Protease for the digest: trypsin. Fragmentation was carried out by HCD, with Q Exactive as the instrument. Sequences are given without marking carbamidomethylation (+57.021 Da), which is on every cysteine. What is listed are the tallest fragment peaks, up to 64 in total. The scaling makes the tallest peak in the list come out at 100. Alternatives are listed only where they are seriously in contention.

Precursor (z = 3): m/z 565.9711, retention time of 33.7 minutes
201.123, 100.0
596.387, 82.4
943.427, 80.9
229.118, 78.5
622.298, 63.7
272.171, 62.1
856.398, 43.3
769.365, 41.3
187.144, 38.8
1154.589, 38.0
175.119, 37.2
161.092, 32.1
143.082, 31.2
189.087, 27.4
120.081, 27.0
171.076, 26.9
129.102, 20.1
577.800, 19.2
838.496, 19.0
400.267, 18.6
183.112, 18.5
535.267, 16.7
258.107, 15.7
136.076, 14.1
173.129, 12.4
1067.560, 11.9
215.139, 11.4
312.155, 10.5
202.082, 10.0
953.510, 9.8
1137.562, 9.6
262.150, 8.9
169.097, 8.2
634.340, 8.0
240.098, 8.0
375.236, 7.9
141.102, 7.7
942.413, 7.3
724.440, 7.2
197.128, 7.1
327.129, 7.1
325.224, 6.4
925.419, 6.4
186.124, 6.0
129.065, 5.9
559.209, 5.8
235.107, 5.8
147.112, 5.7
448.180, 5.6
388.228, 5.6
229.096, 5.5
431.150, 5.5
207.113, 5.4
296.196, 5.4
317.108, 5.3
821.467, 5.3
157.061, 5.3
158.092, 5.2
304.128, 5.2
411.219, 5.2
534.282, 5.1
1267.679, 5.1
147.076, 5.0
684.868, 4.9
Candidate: VEVTISNDNQPVKPR, probability 0.99
Formula: C72H122N22O25; Monoisotopic mass: 1694.8951 Da; Precursor error: -2.2 ppm; Bonds covered: 12 of 14; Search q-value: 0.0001; Residues the ladder does not order: V1-E2, P11-V12
Annotated peaks:
201.123, 100.0 <a2>
596.387, 82.4 <y5>
943.427, 80.9 <none>
229.118, 78.5 <b2>
622.298, 63.7 <none>
272.171, 62.1 <y2>
856.398, 43.3 <none>
769.365, 41.3 <none>
187.144, 38.8 <int(TI-CO)>
1154.589, 38.0 <y10>
175.119, 37.2 <y1>
161.092, 32.1 <none>
143.082, 31.2 <none>
189.087, 27.4 <none>
120.081, 27.0 <none>
171.076, 26.9 <none>
129.102, 20.1 <none>
577.800, 19.2 <y10 2+>
838.496, 19.0 <y7>
400.267, 18.6 <y3>
183.112, 18.5 <none>
535.267, 16.7 <none>
258.107, 15.7 <none>
136.076, 14.1 <none>
173.129, 12.4 <none>
1067.560, 11.9 <y9>
215.139, 11.4 <int(TI)>
312.155, 10.5 <none>
202.082, 10.0 <int(SN)>
953.510, 9.8 <y8>
1137.562, 9.6 <y10-NH3>
262.150, 8.9 <none>
169.097, 8.2 <none>
634.340, 8.0 <y11 2+>
240.098, 8.0 <none>
375.236, 7.9 <none>
141.102, 7.7 <none>
942.413, 7.3 <none>
724.440, 7.2 <y6>
197.128, 7.1 <int(PV)>
327.129, 7.1 <none>
325.224, 6.4 <int(PVK)>
925.419, 6.4 <none>
186.124, 6.0 <none>
129.065, 5.9 <none>
559.209, 5.8 <none>
235.107, 5.8 <none>
147.112, 5.7 <none>
448.180, 5.6 <none>
388.228, 5.6 <none>
229.096, 5.5 <none>
431.150, 5.5 <int(SNDN)>
207.113, 5.4 <none>
296.196, 5.4 <none>
317.108, 5.3 <int(SND)>
821.467, 5.3 <y7-NH3>
157.061, 5.3 <none>
158.092, 5.2 <y1-NH3>
304.128, 5.2 <none>
411.219, 5.2 <b4-H2O>
534.282, 5.1 <y9 2+>
1267.679, 5.1 <y11>
147.076, 5.0 <none>
684.868, 4.9 <y12 2+>